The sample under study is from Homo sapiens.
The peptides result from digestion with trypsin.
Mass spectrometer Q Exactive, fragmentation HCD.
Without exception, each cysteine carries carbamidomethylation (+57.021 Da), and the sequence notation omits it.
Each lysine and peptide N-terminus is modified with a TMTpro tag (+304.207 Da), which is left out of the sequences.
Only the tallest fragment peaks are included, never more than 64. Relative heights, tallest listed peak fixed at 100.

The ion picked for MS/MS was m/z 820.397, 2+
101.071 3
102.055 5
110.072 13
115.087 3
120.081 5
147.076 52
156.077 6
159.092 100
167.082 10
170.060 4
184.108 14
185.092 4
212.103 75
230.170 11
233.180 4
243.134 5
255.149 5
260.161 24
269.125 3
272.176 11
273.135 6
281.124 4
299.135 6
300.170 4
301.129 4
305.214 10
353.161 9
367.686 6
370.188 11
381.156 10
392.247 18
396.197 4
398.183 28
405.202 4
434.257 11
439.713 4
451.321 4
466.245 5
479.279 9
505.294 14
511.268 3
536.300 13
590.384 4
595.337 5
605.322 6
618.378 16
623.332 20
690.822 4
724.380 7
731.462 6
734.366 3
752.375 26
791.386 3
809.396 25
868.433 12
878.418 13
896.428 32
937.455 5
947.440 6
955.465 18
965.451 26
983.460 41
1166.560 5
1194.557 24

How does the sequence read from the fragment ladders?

A precursor at m/z 820.397 with charge 2+ means a neutral mass of 1638.779 Da.

The b series is read from the N-terminus and starts from a proton (1.007):
b1 392.247: +391.240 = S with the terminal +304.21
b2 479.279: +87.032 = S
b3 536.300: +57.021 = G
b4 623.332: +87.032 = S
b5 752.375: +129.043 = E
b6 809.396: +57.021 = G
b7 896.428: +87.032 = S
b8 983.460: +87.032 = S
b10 1194.557: +211.097 = a gap consistent with N + P
MH+ less water exceeds the last b ion by 427.22, corresponding to an unassigned stretch

Reading, N- to C-terminus: SSGSEGSS<gap 211.097><gap 427.22> (unresolved stretches are given as masses).

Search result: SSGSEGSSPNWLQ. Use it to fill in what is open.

PN accounts for the 211.097 gap (calc. 211.096).
WLQ accounts for the 427.22 gap (calc. 427.222).
Total: 1638.781 Da calculated, 1638.779 Da from the precursor.

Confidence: high
Annotated peaks: 147.076: y1, 260.161: y2, 392.247: b1, 479.279: b2, 536.300: b3, 623.332: b4, 752.375: b5, 809.396: b6, 896.428: b7, 983.460: b8, 1194.557: b10, 243.134: y2-NH3, 605.322: b4-H2O, 734.366: b5-H2O, 791.386: b6-H2O, 878.418: b7-H2O, 965.451: b8-H2O, 595.337: a4, 724.380: a5, 868.433: a7, 955.465: a8, 1166.560: a10, 167.082: int. SP-H2O, 184.108: int. PN-CO, 185.092: int. SP, 212.103: int. PN, 272.176: int. WL-CO, 273.135: int. NW-CO, 281.124: int. SPN-H2O, 299.135: int. SPN, 300.170: int. WL, 301.129: int. NW, 398.183: int. PNW, 511.268: int. PNWL, 101.071: Q immonium, 102.055: E immonium, 159.092: W immonium, 305.214: tag ion